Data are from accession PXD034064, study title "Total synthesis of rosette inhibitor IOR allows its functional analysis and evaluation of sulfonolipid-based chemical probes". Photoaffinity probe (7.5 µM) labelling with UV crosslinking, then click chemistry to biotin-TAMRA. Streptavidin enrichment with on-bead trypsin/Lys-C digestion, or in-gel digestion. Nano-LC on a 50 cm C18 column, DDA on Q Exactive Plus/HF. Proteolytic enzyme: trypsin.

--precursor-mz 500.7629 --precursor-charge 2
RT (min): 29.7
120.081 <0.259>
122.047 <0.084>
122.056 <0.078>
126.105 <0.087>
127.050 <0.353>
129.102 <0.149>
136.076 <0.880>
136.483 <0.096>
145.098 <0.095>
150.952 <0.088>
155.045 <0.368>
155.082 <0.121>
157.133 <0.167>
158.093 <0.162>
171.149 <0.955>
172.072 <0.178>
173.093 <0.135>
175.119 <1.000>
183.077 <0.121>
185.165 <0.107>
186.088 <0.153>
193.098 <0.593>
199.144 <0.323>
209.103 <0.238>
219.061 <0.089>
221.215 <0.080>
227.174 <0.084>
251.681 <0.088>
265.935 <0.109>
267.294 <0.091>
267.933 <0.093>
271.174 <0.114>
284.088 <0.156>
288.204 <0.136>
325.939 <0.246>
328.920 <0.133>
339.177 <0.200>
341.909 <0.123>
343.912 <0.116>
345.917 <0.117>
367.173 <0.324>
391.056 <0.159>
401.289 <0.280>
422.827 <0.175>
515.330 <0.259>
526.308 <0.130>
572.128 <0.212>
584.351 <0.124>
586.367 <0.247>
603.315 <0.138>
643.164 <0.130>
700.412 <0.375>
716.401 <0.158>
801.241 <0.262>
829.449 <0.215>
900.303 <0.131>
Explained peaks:
y1 +R 175.119
y2 +L 288.204
y3 +L 401.289
y4 +N 515.330
y5 +A 586.367
y6 +N 700.412
y7 +E 829.449
b2 +GN 172.072
y1-NH3 158.093
y2-NH3 271.174
b2-NH3 155.045
b3-NH3 284.088
Leading candidate: GNENANLLR
Reliability: 0.99
PTMs: none; Chemical formula: C40H69N15O15; Calculated mass: 999.5098 Da; Cleavages seen: 7 of 8; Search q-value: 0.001; Neutral mass: 999.511 Da; Stretches of unproven order: G1-N2